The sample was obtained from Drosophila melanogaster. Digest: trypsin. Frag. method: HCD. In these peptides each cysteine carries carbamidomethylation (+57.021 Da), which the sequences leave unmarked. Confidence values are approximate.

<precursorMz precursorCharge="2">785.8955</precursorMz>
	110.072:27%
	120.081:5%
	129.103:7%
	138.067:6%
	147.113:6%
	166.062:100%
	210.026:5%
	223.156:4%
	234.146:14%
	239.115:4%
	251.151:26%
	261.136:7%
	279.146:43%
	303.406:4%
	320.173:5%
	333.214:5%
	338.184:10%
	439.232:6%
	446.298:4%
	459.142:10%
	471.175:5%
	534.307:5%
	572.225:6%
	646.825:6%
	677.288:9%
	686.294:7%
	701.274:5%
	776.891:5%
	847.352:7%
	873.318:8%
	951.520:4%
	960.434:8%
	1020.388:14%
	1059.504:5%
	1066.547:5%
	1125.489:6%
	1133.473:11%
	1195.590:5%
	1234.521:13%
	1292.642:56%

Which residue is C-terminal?
K, that is, lysine.

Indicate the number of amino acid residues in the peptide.
Number of residues: 13.

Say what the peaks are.
147.113 y1, 234.146 y2, 333.214 y3, 446.298 y4, 951.520 y8, 1066.547 y9, 1195.590 y10, 1292.642 y11, 646.825 y11++, 166.062 b1, 279.146 b2, 1125.489 b9, 129.103 y1-H2O, 261.136 b2-H2O, 138.067 a1, 251.151 a2, 776.891 prec-H2O++, 471.175 PEDE internal, 572.225 PEDET internal, 110.072 imm H, 120.081 imm F

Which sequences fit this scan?
* [+27.9949]-HLPEDETFQLVSK (85%)

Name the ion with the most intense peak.
The annotation at m/z 166.062 is b1, which stands for the first residue (H), charge 1+.

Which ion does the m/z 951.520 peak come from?
The peak at m/z 951.520 comes from y8, that is, the last 8 residues (ETFQLVSK), charge 1+.